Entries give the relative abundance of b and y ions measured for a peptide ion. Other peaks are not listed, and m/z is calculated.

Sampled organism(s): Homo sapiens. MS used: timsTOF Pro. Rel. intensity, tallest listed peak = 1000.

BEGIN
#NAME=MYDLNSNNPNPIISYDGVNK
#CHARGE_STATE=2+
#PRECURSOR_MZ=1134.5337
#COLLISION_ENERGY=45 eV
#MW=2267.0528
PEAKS
523.222|313[b4] 532.273|1000[y5]
637.265|748[b5] 695.336|808[y6]
782.368|788[y7] 838.340|646[b7]
895.452|909[y8] 952.383|364[b8]
1008.536|535[y9] 1105.589|838[y10]
1163.479|727[b10] 1316.684|808[y12]
1373.615|556[b12] 1430.727|505[y13]
END

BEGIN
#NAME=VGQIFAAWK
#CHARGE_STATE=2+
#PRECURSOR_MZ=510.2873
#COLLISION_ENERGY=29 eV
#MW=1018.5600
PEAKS
285.156|713[b3] 333.192|653[y2]
404.229|613[y3] 475.266|874[y4]
622.335|427[y5] 735.419|620[y6]
863.477|213[y7] 920.499|1000[y8]
END

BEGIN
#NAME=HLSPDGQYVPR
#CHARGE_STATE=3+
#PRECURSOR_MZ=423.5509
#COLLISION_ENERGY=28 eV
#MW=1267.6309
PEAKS
251.150|1000[b2] 272.172|378[y2]
338.182|669[b3] 371.240|551[y3]
534.303|771[y4] 550.262|858[b5]
607.283|496[b6] 834.410|449[y7]
END

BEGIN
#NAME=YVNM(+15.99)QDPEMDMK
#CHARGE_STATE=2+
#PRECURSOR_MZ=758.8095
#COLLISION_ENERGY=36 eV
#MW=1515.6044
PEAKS
263.139|275[b2] 393.180|308[y3]
524.217|328[b4] 524.221|216[y4]
653.263|259[y5] 750.316|1000[y6]
767.303|213[b6] 865.343|426[y7]
993.398|118[b8] 993.402|259[y8]
1124.439|138[b9] 1140.437|213[y9]
1254.480|295[y10]
END

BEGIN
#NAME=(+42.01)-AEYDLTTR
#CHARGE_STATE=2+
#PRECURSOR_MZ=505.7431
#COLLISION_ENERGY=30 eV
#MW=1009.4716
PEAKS
276.167|259[y2] 377.214|318[y3]
406.161|273[b3] 490.298|399[y4]
605.325|1000[y5] 735.320|84[b6]
768.389|766[y6] 897.431|308[y7]
END